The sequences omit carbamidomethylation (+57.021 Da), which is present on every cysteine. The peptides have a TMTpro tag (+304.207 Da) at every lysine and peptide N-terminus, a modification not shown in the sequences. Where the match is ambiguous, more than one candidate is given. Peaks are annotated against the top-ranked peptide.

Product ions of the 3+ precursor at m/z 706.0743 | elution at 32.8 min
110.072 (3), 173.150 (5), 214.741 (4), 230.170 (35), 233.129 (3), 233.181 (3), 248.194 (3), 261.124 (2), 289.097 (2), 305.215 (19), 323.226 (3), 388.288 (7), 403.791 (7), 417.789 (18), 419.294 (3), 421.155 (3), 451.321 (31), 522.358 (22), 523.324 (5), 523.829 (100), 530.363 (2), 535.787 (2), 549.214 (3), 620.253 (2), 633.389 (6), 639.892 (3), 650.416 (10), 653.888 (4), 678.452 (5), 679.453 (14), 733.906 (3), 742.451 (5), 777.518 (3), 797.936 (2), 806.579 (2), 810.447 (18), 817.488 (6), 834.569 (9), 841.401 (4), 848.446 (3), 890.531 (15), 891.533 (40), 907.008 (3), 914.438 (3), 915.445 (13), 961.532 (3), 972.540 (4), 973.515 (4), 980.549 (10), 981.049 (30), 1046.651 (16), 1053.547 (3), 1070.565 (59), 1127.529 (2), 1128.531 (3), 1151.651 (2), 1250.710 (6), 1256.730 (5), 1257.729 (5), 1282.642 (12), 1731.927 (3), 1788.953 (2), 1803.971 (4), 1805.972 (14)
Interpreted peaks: 451.321 (y1), 522.358 (y2), 650.416 (y3), 810.447 (y4), 973.515 (y5), 1070.565 (y6), 535.787 (y6++), 1282.642 (y8), 834.569 (b2), 417.789 (b2++), 1046.651 (b4), 523.829 (b4++), 653.888 (b6++), 733.906 (b7++), 797.936 (b8++), 633.389 (y3-NH3), 1053.547 (y6-NH3), 806.579 (a2), 233.129 (int. PY-CO), 261.124 (int. PY), 289.097 (int. CQ), 421.155 (int. PYC), 530.363 (int. KP), 549.214 (int. PYCQ), 620.253 (int. PYCQA), 305.215 (cleaved tag)
Call: PKPDPYCQAK, near certain
Calculated monoisotopic mass: 2115.1968 Da; Precursor mass error: +2.0 ppm; Bond coverage: 7 of 9; Source protein: Bis(monoacylglycero)phosphate synthase CLN5 (CLN5, O75503); Position in protein: 64-73

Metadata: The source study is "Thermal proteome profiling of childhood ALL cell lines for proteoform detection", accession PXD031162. Sample source (organism): Homo sapiens. Recorded for this sample: material: cells; health: childhood B cell precursor acute lymphoblastic leukemia; extract: soluble protein after heat treatment; fraction: 55. The sample was digested using trypsin. The instrument in this experiment was Q Exactive HF; ions were fragmented by HCD.